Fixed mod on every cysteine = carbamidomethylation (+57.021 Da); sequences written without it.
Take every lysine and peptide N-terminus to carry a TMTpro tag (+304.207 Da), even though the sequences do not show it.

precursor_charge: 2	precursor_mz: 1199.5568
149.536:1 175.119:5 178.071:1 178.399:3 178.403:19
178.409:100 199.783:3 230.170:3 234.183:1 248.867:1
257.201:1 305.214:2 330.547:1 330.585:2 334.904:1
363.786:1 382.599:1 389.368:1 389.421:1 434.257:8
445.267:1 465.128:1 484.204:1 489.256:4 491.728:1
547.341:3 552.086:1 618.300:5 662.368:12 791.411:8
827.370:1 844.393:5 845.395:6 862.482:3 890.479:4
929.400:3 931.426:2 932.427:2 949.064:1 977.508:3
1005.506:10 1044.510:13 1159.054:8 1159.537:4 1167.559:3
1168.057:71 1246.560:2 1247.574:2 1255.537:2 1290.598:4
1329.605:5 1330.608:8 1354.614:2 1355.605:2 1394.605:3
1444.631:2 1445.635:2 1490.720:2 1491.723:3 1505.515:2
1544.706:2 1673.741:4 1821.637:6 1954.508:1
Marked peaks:
- 175.119: y1 +R
- 489.256: y3 +QW
- 618.300: y4 +E
- 844.393: y6 +PE
- 931.426: y7 +S
- 1044.510: y8 +L
- 1159.537: y9 +D
- 1246.560: y10 +S
- 434.257: b1 +E
- 547.341: b2 +L
- 662.368: b3 +D
- 791.411: b4 +E
- 890.479: b5 +V
- 1005.506: b6 +D
- 827.370: y6-NH3
- 1329.605: y11-CH4SO
- 1444.631: y12-CH4SO
- 1290.598: b9-CH4SO
- 1490.720: b11-CH4SO
- 862.482: a5
- 977.508: a6
- 1167.559: prec-CH4SO²⁺
- 465.128: int. DM[Oxidation]SD
- 484.204: int. PEEQ
- 305.214: whole tag
- 932.427: y7 13C
- 1247.574: y10 13C
- 1330.608: y11-CH4SO 13C
- 1445.635: y12-CH4SO 13C
- 1491.723: b11-CH4SO 13C
Peptide: ELDEVDM[Oxidation]SDLSPEEQWR (confidence 99%)
Modifications: oxidation on M7 | Elemental formula: C95[13C]7H157N23[15N]2O39S | Calculated monoisotopic mass: 2397.0967 Da | Precursor mass error: +1.0 ppm | Share of listed intensity explained: 33% | Cleavages seen: 14 of 16 | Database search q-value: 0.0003 | From protein: E3 ubiquitin ligase RNF121 (RNF121, Q9H920) | Taxon: Homo sapiens | Precursor neutral mass: 2397.099 Da | Residues whose order the peaks leave open: P12-E13, Q15-W16

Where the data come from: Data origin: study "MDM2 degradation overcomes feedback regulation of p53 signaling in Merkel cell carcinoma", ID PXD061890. The sample material stems from Homo sapiens. The protease used was trypsin. The fragmentation method was HCD, and the measurements were made on Orbitrap Fusion Lumos.